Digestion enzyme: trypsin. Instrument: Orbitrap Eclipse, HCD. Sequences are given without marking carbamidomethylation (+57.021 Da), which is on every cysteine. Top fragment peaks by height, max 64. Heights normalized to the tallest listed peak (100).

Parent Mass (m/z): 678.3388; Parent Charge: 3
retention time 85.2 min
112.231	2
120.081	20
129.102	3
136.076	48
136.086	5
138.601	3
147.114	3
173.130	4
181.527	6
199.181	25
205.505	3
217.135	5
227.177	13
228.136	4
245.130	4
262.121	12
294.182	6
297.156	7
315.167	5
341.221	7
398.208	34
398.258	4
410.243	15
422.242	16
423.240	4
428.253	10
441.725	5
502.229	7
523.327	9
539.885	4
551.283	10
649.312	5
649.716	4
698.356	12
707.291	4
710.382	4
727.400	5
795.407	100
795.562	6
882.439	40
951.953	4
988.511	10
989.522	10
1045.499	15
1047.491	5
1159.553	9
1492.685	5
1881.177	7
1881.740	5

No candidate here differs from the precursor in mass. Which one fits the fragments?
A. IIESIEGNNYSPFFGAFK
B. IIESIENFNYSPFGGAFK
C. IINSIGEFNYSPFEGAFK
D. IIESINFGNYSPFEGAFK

C fits best. Ion matches (b and y): 4 for A, 4 for B, 17 for C and 13 for D.

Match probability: 99%
Interpreted peaks:
  795.407 y7
  136.076 immonium Y
  882.439 y8
  398.208 y7²⁺
  199.181 a2
  120.081 immonium F
  422.242 y4
  1045.499 y9
  410.243 b4-H2O
  227.177 b2
  698.356 y6
  262.121 int FN
  428.253 b4
  551.283 y5
  989.522 b9 M+1
  988.511 b9
  523.327 b5-H2O
  1159.553 y10
  341.221 b3
  502.229 int PFEGA
  297.156 int INS-H2O
  294.182 y2
  727.400 b7
  315.167 int INS
  441.725 y8²⁺
  217.135 int PF-CO
  1492.685 y13
  710.382 b7-NH3
  228.136 int IN
  951.953 y17-NH3²⁺
  245.130 int PF
  147.114 y1
  129.102 y1-H2O